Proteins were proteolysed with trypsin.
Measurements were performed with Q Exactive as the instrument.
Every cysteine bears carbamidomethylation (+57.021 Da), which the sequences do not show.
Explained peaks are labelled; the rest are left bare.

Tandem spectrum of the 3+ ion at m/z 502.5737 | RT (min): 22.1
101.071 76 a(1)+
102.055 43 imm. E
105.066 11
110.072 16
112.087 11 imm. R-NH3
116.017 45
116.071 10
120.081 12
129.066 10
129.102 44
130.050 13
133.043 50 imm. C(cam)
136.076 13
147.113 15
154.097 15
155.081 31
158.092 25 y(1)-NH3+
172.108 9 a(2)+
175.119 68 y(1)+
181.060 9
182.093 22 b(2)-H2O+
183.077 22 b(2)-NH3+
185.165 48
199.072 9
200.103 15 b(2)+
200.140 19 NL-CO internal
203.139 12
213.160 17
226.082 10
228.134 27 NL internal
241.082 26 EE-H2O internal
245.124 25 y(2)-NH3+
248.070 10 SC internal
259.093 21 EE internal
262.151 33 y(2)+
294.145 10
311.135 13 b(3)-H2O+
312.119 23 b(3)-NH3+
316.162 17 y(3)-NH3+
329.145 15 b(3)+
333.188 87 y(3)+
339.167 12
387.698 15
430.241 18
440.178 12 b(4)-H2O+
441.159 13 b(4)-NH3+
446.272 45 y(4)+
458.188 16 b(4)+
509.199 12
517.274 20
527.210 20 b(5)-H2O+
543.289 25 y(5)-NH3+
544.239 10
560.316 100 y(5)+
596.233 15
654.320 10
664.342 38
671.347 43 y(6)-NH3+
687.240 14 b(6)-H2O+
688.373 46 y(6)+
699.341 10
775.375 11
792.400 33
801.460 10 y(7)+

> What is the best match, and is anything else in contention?
QAEESCLQNLASR
Estimated confidence: near certain, 99%